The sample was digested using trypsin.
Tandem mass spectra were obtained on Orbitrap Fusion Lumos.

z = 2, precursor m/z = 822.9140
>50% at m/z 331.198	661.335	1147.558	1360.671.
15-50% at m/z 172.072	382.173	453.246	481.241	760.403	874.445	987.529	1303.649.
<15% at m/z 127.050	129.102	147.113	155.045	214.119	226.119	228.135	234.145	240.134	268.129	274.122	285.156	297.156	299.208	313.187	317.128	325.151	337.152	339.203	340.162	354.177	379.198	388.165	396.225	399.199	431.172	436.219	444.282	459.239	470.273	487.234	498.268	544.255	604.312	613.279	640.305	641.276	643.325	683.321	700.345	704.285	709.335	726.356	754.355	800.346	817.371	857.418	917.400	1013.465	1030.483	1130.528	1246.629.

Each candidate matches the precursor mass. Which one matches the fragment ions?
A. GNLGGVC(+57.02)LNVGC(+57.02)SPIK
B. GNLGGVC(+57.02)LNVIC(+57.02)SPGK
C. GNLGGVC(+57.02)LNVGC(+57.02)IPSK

It is C, GNLGGVC(+57.02)LNVGC(+57.02)IPSK. Matching the b and y ions to the spectrum gives 15 for A, 13 for B and 17 for C.

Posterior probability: 0.99
Annotated peaks: y1 147.113, y2 234.145, y3 331.198, y4 444.282, y5 604.312, y6 661.335, y7 760.403, y8 874.445, y9 987.529, y10 1147.558, y11 1246.629, y12 1303.649, y13 1360.671, b2 172.072, b3 285.156, b5 399.199, b6 498.268, y1-H2O 129.102, y3-H2O 313.187, y6-H2O 643.325, y8-NH3 857.418, y10-NH3 1130.528, b2-NH3 155.045, b3-NH3 268.129, b4-NH3 325.151, b5-NH3 382.173, b6-NH3 481.241, b7-NH3 641.276, b8-NH3 754.355, a6 470.273, internal-NV 214.119, internal-NL 228.135, internal-C(+57.02)L 274.122, internal-GVC(+57.02) 317.128, internal-C(+57.02)LN 388.165, internal-NVGC(+57.02) 431.172, internal-VC(+57.02)LN 487.234